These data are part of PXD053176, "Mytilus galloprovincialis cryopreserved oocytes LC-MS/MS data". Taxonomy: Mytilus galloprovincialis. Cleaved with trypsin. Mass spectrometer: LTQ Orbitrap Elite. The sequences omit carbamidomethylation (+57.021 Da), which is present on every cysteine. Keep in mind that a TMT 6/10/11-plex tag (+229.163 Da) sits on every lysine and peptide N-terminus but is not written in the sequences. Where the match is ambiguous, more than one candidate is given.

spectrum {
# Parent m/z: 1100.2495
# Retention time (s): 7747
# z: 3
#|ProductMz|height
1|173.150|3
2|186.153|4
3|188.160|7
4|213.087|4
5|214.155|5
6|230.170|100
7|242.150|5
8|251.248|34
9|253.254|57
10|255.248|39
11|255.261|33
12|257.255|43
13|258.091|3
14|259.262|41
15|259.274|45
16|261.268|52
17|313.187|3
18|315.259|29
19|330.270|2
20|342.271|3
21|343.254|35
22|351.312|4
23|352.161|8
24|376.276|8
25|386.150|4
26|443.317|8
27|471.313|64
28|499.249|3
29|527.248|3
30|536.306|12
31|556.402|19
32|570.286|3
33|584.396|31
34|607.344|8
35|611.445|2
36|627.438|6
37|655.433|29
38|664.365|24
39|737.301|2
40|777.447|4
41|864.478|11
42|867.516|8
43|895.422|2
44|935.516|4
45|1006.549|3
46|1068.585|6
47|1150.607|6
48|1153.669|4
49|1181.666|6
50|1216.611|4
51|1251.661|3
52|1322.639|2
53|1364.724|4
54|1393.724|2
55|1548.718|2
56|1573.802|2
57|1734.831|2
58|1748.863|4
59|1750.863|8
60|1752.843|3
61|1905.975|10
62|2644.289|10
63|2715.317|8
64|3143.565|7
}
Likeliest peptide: IQIAPDSGGLPDRPCQLTGSAASIGACK, 99%
PTMs: only the fixed ones | Chemical formula: C134[13C]8H238N38[15N]2O45S2 | Error: +1.6 ppm | Cleavages seen: 19 of 27 | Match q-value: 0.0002 | Protein: Far upstream element-binding protein (MGAL_10B027877, A0A8B6FWW3) | Residues: 146-173 | Taxon: Mytilus galloprovincialis | Measured neutral mass: 3297.727 Da | Residues the ladder does not order: P5-D6, S7-G9, P11-D12, R13-Q16, G19-S20
Fragment assignments: 230.170: cleaved tag, 242.150: internal-IGA, 313.187: internal-QIA, 315.259: a1, 343.254: b1, 376.276: y1, 386.150: internal-PCQ, 443.317: a2, 471.313: b2, 527.248: internal-PDSGGL, 536.306: y2, 556.402: a3, 584.396: b3, 607.344: y3, 627.438: a4, 655.433: b4, 664.365: y4, 777.447: y5, 864.478: y6, 867.516: b6, 935.516: y7, 1006.549: y8, 1068.585: b9, 1150.607: y10, 1153.669: a10, 1181.666: b10, 1216.611: y22^2, 1251.661: y11, 1322.639: y24^2, 1364.724: y12, 1905.975: y16, 2644.289: y24, 2715.317: y25